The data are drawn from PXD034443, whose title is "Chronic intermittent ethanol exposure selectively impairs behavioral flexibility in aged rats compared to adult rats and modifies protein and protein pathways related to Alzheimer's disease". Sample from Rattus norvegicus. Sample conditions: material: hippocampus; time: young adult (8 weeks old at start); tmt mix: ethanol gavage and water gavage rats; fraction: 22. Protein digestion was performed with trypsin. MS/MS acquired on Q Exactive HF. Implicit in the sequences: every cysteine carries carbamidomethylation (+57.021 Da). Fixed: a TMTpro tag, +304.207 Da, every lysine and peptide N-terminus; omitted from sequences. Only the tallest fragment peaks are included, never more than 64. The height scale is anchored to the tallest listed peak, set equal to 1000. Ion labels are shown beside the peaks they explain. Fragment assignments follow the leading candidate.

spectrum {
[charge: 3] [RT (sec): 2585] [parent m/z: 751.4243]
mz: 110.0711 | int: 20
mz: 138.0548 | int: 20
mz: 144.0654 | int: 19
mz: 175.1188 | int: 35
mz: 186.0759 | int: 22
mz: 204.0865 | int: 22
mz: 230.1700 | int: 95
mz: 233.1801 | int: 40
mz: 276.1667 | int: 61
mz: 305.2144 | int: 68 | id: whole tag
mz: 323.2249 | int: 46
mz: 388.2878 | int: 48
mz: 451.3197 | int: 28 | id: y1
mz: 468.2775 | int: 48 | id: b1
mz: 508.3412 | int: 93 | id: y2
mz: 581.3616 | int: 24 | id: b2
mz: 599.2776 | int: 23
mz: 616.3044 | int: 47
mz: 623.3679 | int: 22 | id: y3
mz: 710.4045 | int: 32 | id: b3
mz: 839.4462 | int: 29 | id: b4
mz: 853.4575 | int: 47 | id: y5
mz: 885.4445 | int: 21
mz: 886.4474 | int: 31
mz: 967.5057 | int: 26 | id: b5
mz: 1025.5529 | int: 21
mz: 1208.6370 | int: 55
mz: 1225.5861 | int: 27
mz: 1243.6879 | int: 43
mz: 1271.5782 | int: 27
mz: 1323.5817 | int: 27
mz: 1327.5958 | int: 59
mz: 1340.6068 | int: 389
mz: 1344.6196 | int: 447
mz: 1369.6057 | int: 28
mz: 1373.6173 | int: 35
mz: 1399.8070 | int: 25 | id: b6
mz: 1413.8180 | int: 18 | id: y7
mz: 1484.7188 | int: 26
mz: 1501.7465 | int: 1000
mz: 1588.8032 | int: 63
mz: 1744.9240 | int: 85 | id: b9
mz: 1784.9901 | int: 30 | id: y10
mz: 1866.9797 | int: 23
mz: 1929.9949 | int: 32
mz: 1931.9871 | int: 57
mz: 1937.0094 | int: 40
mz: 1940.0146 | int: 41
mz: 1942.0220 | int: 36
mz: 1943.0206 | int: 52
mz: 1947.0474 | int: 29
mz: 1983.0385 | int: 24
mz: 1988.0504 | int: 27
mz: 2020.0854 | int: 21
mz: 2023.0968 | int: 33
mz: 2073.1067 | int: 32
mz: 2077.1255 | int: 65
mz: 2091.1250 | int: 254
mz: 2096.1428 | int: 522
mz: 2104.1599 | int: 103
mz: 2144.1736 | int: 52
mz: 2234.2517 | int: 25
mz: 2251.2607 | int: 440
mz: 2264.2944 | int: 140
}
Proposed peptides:
#1 YLEEQKTEN[Deamidated]GK (very likely)
Modified residues: deamidation on N9; Bond coverage: 9 of 10; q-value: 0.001; Order not shown by the fragments: T7-E8